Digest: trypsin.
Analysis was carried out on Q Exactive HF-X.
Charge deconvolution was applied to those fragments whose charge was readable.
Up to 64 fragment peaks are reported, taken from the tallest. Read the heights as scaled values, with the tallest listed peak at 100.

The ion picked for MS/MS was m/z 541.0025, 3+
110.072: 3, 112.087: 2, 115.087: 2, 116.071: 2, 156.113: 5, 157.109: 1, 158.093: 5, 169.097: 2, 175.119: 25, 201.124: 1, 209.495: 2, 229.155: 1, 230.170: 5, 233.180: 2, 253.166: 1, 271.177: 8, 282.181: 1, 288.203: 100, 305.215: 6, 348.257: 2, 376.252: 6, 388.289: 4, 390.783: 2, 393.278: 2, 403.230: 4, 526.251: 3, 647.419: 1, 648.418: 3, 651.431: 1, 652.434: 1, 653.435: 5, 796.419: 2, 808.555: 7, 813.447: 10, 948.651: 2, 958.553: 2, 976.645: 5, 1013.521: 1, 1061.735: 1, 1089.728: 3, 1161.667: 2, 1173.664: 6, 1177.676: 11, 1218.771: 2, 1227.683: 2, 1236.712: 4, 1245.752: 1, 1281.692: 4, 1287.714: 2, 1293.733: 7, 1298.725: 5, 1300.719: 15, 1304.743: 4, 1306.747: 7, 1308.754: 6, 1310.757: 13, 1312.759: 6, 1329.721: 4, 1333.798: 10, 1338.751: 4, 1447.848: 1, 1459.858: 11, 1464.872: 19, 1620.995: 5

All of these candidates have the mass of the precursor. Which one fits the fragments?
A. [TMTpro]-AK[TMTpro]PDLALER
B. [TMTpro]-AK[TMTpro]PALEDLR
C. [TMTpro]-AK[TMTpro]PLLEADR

[TMTpro]-AK[TMTpro]PALEDLR, candidate B.

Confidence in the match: high
Ions assigned: y1 175.119; y2 288.203; y3 403.230; y7 813.447; y8 1245.752; b1 376.252; b2 808.555; b4 976.645; b5 1089.728; b6 1218.771; b7 1333.798; y1-H2O 157.109; y1-NH3 158.093; y2-NH3 271.177; y7-NH3 796.419; a1 348.257; a4 948.651; a5 1061.735; parent 1620.995; int PA 169.097; int PAL 282.181; int PALED 526.251; immonium R-NH3 112.087; whole tag 305.215